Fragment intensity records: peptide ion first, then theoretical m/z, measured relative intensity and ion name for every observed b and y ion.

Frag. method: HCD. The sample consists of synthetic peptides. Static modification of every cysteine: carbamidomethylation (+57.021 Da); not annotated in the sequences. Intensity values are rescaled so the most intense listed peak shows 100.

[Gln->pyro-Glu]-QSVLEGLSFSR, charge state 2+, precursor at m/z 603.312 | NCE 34
175.119	6% (y1)
199.071	2% (b2)
262.151	7% (y2)
298.140	9% (b3)
409.219	9% (y3)
411.224	15% (b4)
496.251	38% (y4)
540.266	4% (b5)
597.288	4% (b6)
609.336	10% (y5)
666.357	100% (y6)
795.400	49% (y7)
908.484	9% (y8)

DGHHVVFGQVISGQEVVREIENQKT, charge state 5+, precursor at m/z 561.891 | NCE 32
120.066	3% (y1)
248.160	11% (y2)
273.625	2% (b5++)
310.115	2% (b3)
323.159	6% (b6++)
376.219	2% (y3)
396.693	11% (b7++)
425.204	12% (b8++)
426.219	4% (b12+++)
447.173	8% (b4)
489.233	100% (b9++)
509.270	1% (y8++)
538.767	29% (b10++)
546.242	12% (b5)
558.804	5% (y9++)
595.309	2% (b11++)
608.338	6% (y10++)
619.305	3% (y5)
645.310	17% (b6)
672.859	8% (y11++)
732.389	1% (y6)
736.889	3% (y12++)
765.400	8% (y13++)
792.379	6% (b7)
808.916	34% (y14++)
849.400	6% (b8)
865.458	3% (y15++)
977.459	15% (b9)
1076.527	2% (b10)

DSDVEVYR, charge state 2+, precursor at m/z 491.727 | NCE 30
175.119	10% (y1)
203.066	23% (b2)
318.093	48% (b3)
333.184	3% (y5++)
338.182	16% (y2)
417.162	6% (b4)
437.251	34% (y3)
546.204	3% (b5)
566.293	100% (y4)
665.362	48% (y5)
780.389	54% (y6)

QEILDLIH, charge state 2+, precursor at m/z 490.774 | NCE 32
156.077	100% (y1)
258.108	12% (b2)
269.161	18% (y2)
305.682	2% (y5++)
371.193	3% (b3)
382.245	10% (y3)
497.272	27% (y4)
599.304	2% (b5)
610.356	33% (y5)
723.440	11% (y6)

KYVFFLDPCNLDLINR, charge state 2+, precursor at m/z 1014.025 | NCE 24
391.234	15% (b3)
515.330	15% (y4)
538.302	15% (b4)
685.371	15% (b5)
798.455	31% (b6)
913.482	77% (b7)
1114.567	100% (y9)
1229.594	23% (y10)
1342.678	8% (y11)

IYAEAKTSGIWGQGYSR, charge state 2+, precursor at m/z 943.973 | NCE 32
175.119	10% (y1)
262.151	5% (y2)
277.155	49% (b2)
348.192	32% (b3)
425.214	2% (y3)
477.234	16% (b4)
482.236	13% (y4)
548.271	8% (b5)
610.294	5% (y5)
667.316	31% (y6)
670.341	12% (y12++)
676.366	4% (b6)
705.860	12% (y13++)
770.381	6% (y14++)
777.414	10% (b7)
805.900	12% (y15++)
853.395	43% (y7)
864.446	4% (b8)
887.431	9% (y16++)
921.468	3% (b9)
966.479	11% (y8)
1023.501	34% (y9)
1034.552	3% (b10)
1110.533	57% (y10)
1211.580	100% (y11)
1220.631	1% (b11)
1339.675	37% (y12)
1410.712	28% (y13)
1539.755	10% (y14)
1610.792	14% (y15)
1773.855	1% (y16)

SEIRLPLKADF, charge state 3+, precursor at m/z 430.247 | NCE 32
166.086	79% (y1)
217.082	59% (b2)
243.637	34% (b4++)
281.113	37% (y2)
345.695	15% (y6++)
352.150	9% (y3)
480.245	46% (y4)
486.267	89% (b4)
504.814	10% (b9++)
536.829	100% (y9++)
593.329	17% (y5)
599.351	33% (b5)
601.351	19% (y10++)
690.382	32% (y6)
803.466	6% (y7)
809.488	13% (b7)